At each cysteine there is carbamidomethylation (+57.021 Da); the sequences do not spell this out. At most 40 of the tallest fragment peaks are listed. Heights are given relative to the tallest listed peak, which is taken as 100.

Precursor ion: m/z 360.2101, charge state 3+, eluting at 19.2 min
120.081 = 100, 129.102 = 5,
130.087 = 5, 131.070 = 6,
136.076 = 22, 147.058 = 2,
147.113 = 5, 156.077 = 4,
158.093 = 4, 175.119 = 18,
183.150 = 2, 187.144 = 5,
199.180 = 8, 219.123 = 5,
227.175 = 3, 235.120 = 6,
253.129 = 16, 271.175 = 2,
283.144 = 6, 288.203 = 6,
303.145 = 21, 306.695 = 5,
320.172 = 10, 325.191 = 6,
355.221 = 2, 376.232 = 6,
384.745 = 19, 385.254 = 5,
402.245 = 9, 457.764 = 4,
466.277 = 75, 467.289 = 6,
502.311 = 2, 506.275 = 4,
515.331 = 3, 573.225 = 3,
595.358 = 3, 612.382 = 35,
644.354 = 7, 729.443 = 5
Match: FYRPLNIR (0.99)
Mods: none | Precursor error: +0.1 ppm | Share of listed intensity explained: 71% | Cleavages seen: 7 of 7 | From protein: Disintegrin and metalloproteinase domain-containing protein 12 (ADAM12, O43184) | Species: Homo sapiens | Residues the ladder does not order: none
Interpreted peaks: 120.081: F immonium; 136.076: Y immonium; 158.093: y1-NH3; 175.119: y1; 271.175: y2-NH3; 283.144: a2; 288.203: y2; 306.695: y5^2; 320.172: internal YR; 376.232: y6-NH3^2; 384.745: y6^2; 402.245: y3; 457.764: y7-NH3^2; 466.277: y7^2; 515.331: y4; 595.358: y5-NH3; 612.382: y5

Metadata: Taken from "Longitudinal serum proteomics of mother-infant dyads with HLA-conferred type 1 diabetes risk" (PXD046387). The specimen is from Homo sapiens. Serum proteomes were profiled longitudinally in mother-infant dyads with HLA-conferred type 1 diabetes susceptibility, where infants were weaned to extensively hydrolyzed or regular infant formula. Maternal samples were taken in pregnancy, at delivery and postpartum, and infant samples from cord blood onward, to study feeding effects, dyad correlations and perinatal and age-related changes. Conditions of this sample: material: serum; clinical group: HLA-conferred type 1 diabetes risk; time: time of delivery. Proteolysis: trypsin. The instrument in this experiment was Q Exactive HF; ions were fragmented by HCD.